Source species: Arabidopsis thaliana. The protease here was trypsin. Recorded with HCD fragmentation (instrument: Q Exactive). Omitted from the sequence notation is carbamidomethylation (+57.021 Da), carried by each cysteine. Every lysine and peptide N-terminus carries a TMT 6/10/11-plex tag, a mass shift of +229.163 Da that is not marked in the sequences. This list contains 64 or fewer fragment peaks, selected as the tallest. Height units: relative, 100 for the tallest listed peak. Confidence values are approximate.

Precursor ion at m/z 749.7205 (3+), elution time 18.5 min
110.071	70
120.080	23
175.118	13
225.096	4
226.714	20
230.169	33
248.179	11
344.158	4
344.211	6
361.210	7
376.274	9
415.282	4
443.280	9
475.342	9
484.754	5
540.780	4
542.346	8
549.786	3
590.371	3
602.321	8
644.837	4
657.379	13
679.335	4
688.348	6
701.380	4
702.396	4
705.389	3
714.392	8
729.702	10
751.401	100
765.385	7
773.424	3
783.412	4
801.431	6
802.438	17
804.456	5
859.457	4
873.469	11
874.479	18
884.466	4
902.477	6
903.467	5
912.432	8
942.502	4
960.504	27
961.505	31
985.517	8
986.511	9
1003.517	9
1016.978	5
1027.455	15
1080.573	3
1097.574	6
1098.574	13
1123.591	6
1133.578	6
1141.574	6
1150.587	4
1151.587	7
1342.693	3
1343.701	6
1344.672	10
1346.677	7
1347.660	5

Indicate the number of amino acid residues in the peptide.
Its length is 20 residues.

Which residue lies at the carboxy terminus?
R = arginine.

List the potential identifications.
NVVDGSTTFHSATVAAVGER
Match probability: 0.99
Alternative assignments: none in contention

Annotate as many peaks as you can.
175.118 -> y1, 602.321 -> y6, 701.380 -> y7, 802.438 -> y8, 873.469 -> y9, 960.504 -> y10, 1097.574 -> y11, 344.211 -> b1, 443.280 -> b2, 542.346 -> b3, 657.379 -> b4, 714.392 -> b5, 801.431 -> b6, 902.477 -> b7, 1003.517 -> b8, 1150.587 -> b9, 344.158 -> y3-NH3, 942.502 -> y10-H2O, 783.412 -> b6-H2O, 884.466 -> b7-H2O, 985.517 -> b8-H2O, 679.335 -> b11-NH3²⁺, 415.282 -> a2, 773.424 -> a6, 874.479 -> a7, 225.096 -> internal HS, 110.071 -> imm(H), 120.080 -> imm(F), 230.169 -> cleaved tag, 903.467 -> b7 isotope, 961.505 -> y10 isotope, 986.511 -> b8-H2O isotope